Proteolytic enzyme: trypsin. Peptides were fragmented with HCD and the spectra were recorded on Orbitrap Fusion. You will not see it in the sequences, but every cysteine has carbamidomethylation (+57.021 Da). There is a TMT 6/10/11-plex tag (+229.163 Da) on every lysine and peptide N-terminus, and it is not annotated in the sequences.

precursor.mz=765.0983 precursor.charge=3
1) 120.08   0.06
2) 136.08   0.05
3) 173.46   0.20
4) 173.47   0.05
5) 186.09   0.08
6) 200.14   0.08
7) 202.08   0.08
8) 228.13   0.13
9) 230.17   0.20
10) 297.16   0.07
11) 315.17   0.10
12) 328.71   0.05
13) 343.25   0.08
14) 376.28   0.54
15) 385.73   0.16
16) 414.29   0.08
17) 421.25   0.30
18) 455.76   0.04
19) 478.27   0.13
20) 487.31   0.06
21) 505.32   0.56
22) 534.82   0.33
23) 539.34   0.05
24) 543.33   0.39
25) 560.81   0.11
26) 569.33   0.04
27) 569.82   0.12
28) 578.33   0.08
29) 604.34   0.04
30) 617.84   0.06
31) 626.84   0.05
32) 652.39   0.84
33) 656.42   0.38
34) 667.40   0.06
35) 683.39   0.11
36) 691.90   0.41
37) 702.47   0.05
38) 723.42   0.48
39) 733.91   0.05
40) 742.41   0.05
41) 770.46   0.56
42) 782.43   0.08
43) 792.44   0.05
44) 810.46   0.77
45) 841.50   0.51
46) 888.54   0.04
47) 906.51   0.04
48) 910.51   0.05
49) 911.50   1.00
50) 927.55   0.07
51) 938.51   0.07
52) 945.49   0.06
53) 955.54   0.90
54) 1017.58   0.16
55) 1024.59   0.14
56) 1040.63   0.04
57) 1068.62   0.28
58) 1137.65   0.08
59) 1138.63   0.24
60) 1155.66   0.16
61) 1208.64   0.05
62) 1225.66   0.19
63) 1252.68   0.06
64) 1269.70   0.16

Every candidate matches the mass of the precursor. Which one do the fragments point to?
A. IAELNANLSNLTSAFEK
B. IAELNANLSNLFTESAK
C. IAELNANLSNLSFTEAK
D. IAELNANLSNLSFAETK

IAELNANLSNLTSAFEK, option A. For the b and y ions, the match counts are 20 for A, 16 for B, 16 for C and 16 for D.

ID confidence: 99%
Labelled peaks:
120.08,Imm-F
186.09,int(NA)
200.14,int(LN-CO)
202.08,int(SN)
228.13,int(LN)
230.17,tag ion
297.16,int(NLS-H2O)
315.17,int(NLS)
343.25,b1
376.28,y1
414.29,b2
487.31,y2-H2O
505.32,y2
543.33,b3
560.81,y8-H2O 2+
569.82,y8 2+
652.39,y3
656.42,b4
723.42,y4
770.46,b5
792.44,y5-H2O
810.46,y5
841.50,b6
911.50,y6
927.55,a7
938.51,b7-NH3
955.54,b7
1024.59,y7
1040.63,a8
1068.62,b8
1137.65,b9-H2O
1138.63,y8
1155.66,b9
1208.64,y9-NH3
1225.66,y9
1252.68,b10-NH3
1269.70,b10